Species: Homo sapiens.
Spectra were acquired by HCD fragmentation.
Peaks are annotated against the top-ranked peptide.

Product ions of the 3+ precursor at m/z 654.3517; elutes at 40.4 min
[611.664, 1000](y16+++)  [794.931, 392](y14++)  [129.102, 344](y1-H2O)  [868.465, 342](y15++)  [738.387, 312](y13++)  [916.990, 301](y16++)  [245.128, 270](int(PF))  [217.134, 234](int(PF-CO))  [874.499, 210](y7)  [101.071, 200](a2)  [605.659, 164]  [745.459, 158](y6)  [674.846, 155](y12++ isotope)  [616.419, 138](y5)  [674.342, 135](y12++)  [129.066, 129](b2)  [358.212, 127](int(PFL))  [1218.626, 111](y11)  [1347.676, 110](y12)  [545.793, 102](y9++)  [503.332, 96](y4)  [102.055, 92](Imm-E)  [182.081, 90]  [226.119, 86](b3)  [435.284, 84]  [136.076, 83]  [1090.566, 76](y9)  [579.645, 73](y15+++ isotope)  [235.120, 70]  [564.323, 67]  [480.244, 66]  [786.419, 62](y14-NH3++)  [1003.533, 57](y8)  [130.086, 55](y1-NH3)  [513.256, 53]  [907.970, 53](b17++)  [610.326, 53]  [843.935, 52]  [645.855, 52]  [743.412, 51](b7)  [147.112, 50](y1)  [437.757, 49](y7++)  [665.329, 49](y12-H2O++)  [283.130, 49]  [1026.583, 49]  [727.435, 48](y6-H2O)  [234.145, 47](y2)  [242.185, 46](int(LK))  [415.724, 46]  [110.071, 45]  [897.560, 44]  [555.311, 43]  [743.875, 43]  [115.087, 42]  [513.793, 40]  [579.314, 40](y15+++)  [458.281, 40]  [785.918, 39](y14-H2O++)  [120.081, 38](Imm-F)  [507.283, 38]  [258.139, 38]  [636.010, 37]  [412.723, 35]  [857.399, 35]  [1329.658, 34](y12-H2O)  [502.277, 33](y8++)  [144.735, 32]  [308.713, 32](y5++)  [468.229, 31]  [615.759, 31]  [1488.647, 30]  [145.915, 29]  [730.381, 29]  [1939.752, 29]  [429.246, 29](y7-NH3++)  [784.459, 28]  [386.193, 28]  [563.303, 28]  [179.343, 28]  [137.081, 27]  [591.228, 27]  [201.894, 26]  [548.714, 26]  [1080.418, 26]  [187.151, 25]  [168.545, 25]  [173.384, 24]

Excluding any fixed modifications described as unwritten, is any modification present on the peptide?
No, nothing to report.

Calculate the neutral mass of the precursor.
That works out to 1960.033 Da: (m/z − 1.00728) × 3.

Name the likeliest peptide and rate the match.
GAPFLKEGASEEEIRLSK - 99%